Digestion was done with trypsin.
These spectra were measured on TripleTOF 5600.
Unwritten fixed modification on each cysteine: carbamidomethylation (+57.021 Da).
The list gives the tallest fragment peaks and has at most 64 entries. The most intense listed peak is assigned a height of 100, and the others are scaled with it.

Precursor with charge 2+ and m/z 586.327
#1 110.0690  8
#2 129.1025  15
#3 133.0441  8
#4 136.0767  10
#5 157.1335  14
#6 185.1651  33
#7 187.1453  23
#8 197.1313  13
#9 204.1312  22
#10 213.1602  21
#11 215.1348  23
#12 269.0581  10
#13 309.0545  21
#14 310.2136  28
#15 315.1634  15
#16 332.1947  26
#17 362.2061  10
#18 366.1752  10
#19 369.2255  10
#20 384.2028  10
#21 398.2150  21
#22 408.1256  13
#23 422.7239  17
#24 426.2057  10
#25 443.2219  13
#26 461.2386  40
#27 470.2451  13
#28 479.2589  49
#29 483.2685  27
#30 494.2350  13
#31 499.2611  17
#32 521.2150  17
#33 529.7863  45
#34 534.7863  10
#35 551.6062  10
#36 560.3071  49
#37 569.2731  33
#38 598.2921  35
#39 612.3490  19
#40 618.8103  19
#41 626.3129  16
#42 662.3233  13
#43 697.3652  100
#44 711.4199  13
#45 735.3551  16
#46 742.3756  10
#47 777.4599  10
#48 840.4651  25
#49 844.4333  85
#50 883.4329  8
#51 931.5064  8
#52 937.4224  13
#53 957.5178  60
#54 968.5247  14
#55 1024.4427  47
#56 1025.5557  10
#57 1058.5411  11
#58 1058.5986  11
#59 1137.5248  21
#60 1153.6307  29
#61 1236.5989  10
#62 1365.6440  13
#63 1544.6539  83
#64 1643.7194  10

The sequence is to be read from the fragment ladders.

Given a precursor m/z of 586.327 and a charge of 2+, the neutral mass equals 1170.639 Da.

Stepping through the y ions from the C-terminus, beginning from water plus a proton (19.018):
y2 204.1312: +185.1134 = maybe G + K; order not shown
y3 332.1947: +128.0635 = Q
y4 461.2386: +129.0439 = E
y5 560.3071: +99.0685 = V
y6 697.3652: +137.0581 = H
y7 844.4333: +147.0681 = F
y8 957.5178: +113.0845 = L/I
Subtract the last y ion from the whole peptide (MH+): 214.13 = maybe L/I + T; order not shown

b series from the N-terminal end, starting value H+ (1.007):
b2 215.1348: +214.1275 = maybe L/I + T; order not shown
b? 612.3490: +397.2142 = a gap, left open
b? 711.4199: +99.0709 = V
b? 840.4651: +129.0452 = E
b? 968.5247: +128.0596 = Q
b? 1025.5557: +57.0310 = G
Beyond the last b ion, up to the whole peptide (MH+, less water): 128.08 = K

Together the steps give [214.1275 Da]LFHVEQGK, with each open stretch written as its mass. L = Leu or Ile.

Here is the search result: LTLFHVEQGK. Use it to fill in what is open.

The gap of 214.1275 is LT, calculated 214.132.
Peptide mass: 1170.640 Da (calculated).

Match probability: 0.99
Fragment ions:
m/z 204.1312: y2
m/z 332.1947: y3
m/z 461.2386: y4
m/z 560.3071: y5
m/z 697.3652: y6
m/z 844.4333: y7
m/z 422.7239: y7^2
m/z 957.5178: y8
m/z 479.2589: y8^2
m/z 529.7863: y9^2
m/z 215.1348: b2
m/z 612.3490: b5
m/z 711.4199: b6
m/z 840.4651: b7
m/z 968.5247: b8
m/z 1025.5557: b9
m/z 129.1025: y1-18
m/z 315.1634: y3-17
m/z 443.2219: y4-18
m/z 197.1313: b2-18
m/z 310.2136: b3-18
m/z 187.1453: a2
m/z 362.2061: int. TLF
m/z 366.1752: int. HVE
m/z 384.2028: int. FHV
m/z 494.2350: int. HVEQ
m/z 110.0690: imm. H